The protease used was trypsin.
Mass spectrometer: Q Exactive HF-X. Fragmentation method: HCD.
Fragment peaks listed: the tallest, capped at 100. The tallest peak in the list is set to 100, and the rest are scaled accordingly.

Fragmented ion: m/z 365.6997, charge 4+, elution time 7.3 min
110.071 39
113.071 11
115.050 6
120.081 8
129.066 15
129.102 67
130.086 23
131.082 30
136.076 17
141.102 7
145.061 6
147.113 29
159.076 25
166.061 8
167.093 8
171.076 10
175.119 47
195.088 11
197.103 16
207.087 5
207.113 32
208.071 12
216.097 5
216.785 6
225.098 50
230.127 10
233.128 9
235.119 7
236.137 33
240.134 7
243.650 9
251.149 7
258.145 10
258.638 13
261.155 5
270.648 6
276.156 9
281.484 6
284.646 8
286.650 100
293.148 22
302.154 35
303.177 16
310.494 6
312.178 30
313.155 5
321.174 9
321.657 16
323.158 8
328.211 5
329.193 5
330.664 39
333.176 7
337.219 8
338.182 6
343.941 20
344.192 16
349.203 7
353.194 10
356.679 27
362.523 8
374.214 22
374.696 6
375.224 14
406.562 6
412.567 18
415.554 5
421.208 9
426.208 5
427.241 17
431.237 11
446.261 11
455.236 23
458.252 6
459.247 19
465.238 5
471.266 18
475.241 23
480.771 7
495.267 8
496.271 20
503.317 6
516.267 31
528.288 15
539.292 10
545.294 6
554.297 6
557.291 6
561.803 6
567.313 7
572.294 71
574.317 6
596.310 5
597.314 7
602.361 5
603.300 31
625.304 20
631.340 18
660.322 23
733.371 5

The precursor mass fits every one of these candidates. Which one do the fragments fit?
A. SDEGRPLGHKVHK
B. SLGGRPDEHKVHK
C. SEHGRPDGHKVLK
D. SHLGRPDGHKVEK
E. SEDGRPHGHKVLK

D.

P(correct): 0.99
Peak labels:
- y1 +K, 147.11
- y2 +E, 276.16
- y3 +V, 375.22
- y4 +K, 503.32
- y6^2+ +GH, 349.20
- y8^2+ +PD, 455.24
- y10^2+ +GR, 561.80
- y11^3+ +L, 412.57
- y12^3+ +H, 458.25
- y12^4+, 343.94
- b2 +SH, 225.10
- b3 +L, 338.18
- b10^3+, 362.52
- y1-H2O, 129.10
- y1-NH3, 130.09
- y2-H2O, 258.15
- y4-NH3^2+, 243.65
- y5-NH3^2+, 312.18
- b2-H2O, 207.09
- a2, 197.10
- int(GRPD), 426.21
- Imm-H, 110.07
- y12^4+ 13C, 344.19